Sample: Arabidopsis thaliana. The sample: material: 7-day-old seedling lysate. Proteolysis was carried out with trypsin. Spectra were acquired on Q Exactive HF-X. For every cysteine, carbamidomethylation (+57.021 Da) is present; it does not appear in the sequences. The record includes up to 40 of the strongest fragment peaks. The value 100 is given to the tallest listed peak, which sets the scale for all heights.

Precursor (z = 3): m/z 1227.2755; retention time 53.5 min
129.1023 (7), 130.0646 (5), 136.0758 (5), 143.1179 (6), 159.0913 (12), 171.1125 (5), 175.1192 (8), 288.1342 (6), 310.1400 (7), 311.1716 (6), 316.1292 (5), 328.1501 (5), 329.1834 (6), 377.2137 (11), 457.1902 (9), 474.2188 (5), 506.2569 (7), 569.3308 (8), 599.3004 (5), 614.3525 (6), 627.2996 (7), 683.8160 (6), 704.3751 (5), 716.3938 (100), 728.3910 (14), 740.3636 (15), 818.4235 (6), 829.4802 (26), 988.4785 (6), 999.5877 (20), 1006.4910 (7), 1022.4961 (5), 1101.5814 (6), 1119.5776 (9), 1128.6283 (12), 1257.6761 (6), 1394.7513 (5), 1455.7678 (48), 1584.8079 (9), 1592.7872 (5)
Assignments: y1 at 175.1192, y3 at 377.2137, y4 at 506.2569, y6 at 716.3938, y7 at 829.4802, y9 at 999.5877, y10 at 1128.6283, y11 at 1257.6761, y13 at 1455.7678, y13++ at 728.3910, y14 at 1584.8079, b6 at 704.3751, b7 at 818.4235, b9 at 1006.4910, b10 at 1119.5776, b14++ at 740.3636, b15 at 1592.7872, b9-H2O at 988.4785, b10-H2O at 1101.5814, int. IG-CO at 143.1179, int. IG at 171.1125, int. TW at 288.1342, int. EPT-H2O at 310.1400, int. WE at 316.1292, int. EPT at 328.1501, int. EPTE at 457.1902, int. PTEEGL at 627.2996, W immonium at 159.0913
Proposed sequence: IPDLHQNTSIGSTDITDTWEPTEEGLLPLETTR
Posterior probability: 99%
PTMs: none
Chemical formula: C159H251N41O59
Calculated monoisotopic mass: 3678.7901 Da
Matched intensity: 85%
Bond coverage: 16 of 32
Precursor neutral mass: 3678.805 Da
Order not shown by the fragments: I1-Q6, T8-S9, G11-D14, T16-W19, P21-T22, G25-L26, P28-L29